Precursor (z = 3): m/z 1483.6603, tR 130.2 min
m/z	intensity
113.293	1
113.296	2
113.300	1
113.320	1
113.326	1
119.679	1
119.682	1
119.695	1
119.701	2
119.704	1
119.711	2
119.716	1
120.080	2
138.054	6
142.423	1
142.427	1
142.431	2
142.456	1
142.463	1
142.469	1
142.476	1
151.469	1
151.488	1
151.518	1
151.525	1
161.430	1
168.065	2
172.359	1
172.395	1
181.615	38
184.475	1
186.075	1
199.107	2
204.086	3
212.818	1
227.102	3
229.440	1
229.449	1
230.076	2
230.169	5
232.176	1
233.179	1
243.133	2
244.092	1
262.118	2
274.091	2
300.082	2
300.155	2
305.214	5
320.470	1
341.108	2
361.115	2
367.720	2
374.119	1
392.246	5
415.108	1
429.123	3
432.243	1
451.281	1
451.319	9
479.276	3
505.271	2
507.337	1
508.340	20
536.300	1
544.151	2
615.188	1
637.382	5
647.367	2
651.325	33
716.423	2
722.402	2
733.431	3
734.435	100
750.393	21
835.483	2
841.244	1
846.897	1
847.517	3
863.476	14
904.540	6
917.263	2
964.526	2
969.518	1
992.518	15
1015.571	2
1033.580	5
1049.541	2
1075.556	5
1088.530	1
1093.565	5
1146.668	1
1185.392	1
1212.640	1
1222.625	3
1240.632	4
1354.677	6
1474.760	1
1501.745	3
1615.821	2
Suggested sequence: [+304.2071]-SSGDVLETFNFLENADDS[+79.9663]DEDEENDMIEGIPEGK[+304.2071]
Posterior probability: 99%
Other contenders: none
Formula: C172[13C]14H285N40[15N]4O77PS
Calculated mass: 4447.9548 Da
Matched intensity: 70%
Backbone bonds with an ion: 19 of 33
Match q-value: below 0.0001
Protein match: Striatin-3 (STRN3, Q13033)
Location: 240-273
Taxon: Homo sapiens
Observed mass: 4447.959 Da
Residues the ladder does not order: L12-M26
Assigned peaks: y1 = 451.32 | y2 = 508.34 | y3 = 637.38 | y4 = 734.44 | y4++ = 367.72 | y5 = 847.52 | y6 = 904.54 | y7 = 1033.58 | y8 = 1146.67 | b1 = 392.25 | b2 = 479.28 | b3 = 536.30 | b4 = 651.33 | b5 = 750.39 | b6 = 863.48 | b7 = 992.52 | b8 = 1093.57 | b9 = 1240.63 | b10 = 1354.68 | b11 = 1501.75 | y4-H2O = 716.42 | y7-H2O = 1015.57 | b8-H2O = 1075.56 | b9-H2O = 1222.63 | a2 = 451.28 | a5 = 722.40 | a6 = 835.48 | a7 = 964.53 | a9 = 1212.64 | internal PE-CO = 199.11 | internal PE = 227.10 | internal ND = 230.08 | internal LE = 243.13 | internal EN = 244.09 | internal FN = 262.12 | internal IEG = 300.16 | internal NDM = 361.12 | internal EDE = 374.12 | Imm-F = 120.08 | cleaved tag = 305.21

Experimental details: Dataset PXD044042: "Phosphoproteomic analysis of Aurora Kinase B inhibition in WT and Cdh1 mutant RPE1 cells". Derived from Homo sapiens. Experimental condition: strain: RPE1; material: cells; tmt mix: wild type and Cdh1 mutant, barasertib and untreated. The proteins underwent trypsin digestion. MS/MS on Orbitrap Eclipse, fragmentation by HCD.